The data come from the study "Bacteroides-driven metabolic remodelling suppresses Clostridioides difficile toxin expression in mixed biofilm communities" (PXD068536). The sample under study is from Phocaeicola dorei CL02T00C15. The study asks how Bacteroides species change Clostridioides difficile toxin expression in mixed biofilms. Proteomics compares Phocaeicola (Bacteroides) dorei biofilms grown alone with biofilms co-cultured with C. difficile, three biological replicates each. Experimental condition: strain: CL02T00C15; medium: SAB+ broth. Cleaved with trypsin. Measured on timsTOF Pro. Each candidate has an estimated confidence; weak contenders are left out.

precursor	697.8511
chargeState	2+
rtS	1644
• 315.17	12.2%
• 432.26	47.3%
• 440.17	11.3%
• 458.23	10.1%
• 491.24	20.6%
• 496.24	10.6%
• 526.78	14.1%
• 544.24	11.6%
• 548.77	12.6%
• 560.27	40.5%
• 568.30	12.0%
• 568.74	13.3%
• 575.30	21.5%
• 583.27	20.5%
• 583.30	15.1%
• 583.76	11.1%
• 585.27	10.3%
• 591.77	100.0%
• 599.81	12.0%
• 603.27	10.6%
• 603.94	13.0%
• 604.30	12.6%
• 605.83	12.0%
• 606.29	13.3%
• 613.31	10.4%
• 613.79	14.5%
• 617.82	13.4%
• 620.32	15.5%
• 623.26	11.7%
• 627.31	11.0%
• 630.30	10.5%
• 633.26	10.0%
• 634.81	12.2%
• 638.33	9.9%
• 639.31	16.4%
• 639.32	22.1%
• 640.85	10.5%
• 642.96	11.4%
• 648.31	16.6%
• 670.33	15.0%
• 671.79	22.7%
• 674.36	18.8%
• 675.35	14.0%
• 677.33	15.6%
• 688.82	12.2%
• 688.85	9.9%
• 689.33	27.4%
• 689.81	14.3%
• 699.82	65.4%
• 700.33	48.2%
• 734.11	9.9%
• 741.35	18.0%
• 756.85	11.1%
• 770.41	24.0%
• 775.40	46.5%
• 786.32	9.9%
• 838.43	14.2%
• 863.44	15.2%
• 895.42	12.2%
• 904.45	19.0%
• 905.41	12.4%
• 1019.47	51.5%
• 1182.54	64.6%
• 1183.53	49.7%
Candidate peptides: {"VIYDETNQTGVR": "99%"}
Elemental formula: C59H95N17O22; Theoretical neutral mass: 1393.6838 Da; Intensity explained: 32%; Cleavages seen: 7 of 11; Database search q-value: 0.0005; Observed mass: 1393.688 Da
Ion assignments: 432.26 [y4], 674.36 [y6], 775.40 [y7], 904.45 [y8], 1019.47 [y9], 1182.54 [y10], 591.77 [y10^2], 648.31 [y11^2], 639.31 [y11-H2O^2], 689.33 [parent-NH3^2]